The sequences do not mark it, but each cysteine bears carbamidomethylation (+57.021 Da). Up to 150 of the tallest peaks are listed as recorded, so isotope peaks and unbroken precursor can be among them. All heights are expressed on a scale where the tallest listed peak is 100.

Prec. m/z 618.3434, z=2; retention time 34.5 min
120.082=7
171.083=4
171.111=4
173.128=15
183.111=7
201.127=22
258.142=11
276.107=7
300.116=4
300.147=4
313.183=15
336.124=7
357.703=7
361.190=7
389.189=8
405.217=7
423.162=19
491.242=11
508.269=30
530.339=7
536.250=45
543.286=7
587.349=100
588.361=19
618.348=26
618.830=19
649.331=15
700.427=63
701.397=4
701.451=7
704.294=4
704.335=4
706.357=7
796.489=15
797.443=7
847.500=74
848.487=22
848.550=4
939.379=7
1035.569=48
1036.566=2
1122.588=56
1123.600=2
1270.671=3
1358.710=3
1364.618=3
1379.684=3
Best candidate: ISGMFLGELLR [90%]; alternatively ISGMFLGEILR [10%]
I/L variants: identical fragment masses.
Chemical formula: C56H94N14O15S
Monoisotopic mass: 1234.6744 Da
Precursor mass error: -1.7 ppm
Share of listed intensity explained: 65%
Cleavages seen: 7 of 10
Matched peaks for the first candidate: 587.349 y5, 847.500 y7, 700.427 y6, 1122.588 y10, 1035.569 y9, 536.250 b5, 201.127 b2, 649.331 b6, 173.128 a2, 258.142 b3, 389.189 b4, 120.082 F immonium, 183.111 b2-H2O, 361.190 a4, 530.339 y4, 706.357 b7, 171.111 internal LG, 1123.600 y10 13C, 1036.566 y9 13C

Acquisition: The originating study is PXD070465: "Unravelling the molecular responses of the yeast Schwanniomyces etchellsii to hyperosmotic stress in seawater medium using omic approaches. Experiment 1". Experimental condition: organism: Schwanniomyces etchellsii; strain: CECT 11406; material: yeast cells. Digestion of the proteins employed trypsin. Instrument | TripleTOF 6600+.